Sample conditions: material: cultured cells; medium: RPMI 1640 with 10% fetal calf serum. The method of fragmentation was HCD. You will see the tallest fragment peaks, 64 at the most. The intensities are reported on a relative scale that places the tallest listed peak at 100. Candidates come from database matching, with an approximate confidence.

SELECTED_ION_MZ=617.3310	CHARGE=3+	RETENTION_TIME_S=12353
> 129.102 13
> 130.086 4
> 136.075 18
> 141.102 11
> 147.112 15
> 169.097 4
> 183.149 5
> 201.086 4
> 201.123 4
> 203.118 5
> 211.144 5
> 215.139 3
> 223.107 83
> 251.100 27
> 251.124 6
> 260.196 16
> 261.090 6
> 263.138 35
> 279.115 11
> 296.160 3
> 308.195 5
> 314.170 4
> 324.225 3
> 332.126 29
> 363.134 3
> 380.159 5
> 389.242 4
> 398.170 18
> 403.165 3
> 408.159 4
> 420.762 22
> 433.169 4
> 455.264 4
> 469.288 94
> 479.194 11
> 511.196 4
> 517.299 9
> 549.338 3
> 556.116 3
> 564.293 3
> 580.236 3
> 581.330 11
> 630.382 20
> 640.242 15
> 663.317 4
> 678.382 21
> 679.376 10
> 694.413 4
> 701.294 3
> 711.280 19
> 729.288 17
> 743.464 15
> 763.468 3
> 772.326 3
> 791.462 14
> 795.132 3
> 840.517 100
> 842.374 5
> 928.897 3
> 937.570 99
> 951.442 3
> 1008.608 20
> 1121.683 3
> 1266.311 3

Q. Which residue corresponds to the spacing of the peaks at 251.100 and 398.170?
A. The gap equals 147.070 and corresponds to phenylalanine (F), which has a residue mass of 147.068.

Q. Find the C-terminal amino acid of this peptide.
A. Lysine, K.

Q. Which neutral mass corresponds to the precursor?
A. 1848.971 Da, obtained as 3 × (m/z − 1.00728).

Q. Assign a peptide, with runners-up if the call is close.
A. SYFMEAIAPPLLQELK
Match probability: 0.99

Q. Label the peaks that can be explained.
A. y1-H2O (129.10), y1-NH3 (130.09), Imm-Y (136.08), internal AP-CO (141.10), y1 (147.11), internal AP (169.10), internal PL-CO (183.15), internal EA (201.09), internal PL (211.14), a2 (223.11), b2 (251.10), y2 (260.20), internal ME (261.09), internal FM (279.12), internal EAI-H2O (296.16), internal PPL (308.20), internal EAI (314.17), internal PLL (324.23), internal MEA (332.13), b3-H2O (380.16), y3 (389.24), b3 (398.17), internal FME (408.16), y7++ (420.76), y8++ (469.29), internal FMEA (479.19), b4-H2O (511.20), y4 (517.30), internal PPLLQ (549.34), internal PLLQE (581.33), y5 (630.38), b5-H2O (640.24), internal PPLLQE (678.38), internal PLLQEL (694.41), a6 (701.29), b6-H2O (711.28), b6 (729.29), y6 (743.46), y7 (840.52), b7 (842.37), y8 (937.57), y9 (1008.61), y10 (1121.68)

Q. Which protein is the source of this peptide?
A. Fatty acid synthase (FASN, P49327), residues 684 to 699.